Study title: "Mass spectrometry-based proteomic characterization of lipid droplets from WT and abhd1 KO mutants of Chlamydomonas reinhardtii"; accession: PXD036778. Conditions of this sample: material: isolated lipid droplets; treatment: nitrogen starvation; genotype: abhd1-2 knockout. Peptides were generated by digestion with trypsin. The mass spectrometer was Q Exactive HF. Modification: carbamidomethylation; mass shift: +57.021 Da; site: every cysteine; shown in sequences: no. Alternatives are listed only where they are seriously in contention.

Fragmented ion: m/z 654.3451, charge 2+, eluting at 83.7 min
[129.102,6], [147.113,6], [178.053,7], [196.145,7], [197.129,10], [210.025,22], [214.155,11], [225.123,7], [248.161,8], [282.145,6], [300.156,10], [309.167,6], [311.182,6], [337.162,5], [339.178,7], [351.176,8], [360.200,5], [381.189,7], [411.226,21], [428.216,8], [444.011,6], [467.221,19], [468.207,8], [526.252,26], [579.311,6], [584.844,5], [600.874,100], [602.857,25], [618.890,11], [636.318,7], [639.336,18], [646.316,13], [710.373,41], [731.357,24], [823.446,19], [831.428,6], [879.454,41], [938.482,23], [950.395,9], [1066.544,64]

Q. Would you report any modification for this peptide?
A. Nope.

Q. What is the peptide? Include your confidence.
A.
1. QLGADLAIDYTK, 0.99

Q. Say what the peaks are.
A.
147.113 y1
248.161 y2
411.226 y3
526.252 y4
639.336 y5
710.373 y6
938.482 y8
1066.544 y10
129.102 y1-H2O
225.123 b2-NH3
282.145 b3-NH3
467.221 b5-H2O
468.207 b5-NH3
879.454 b9-H2O
214.155 a2
300.156 internal ADL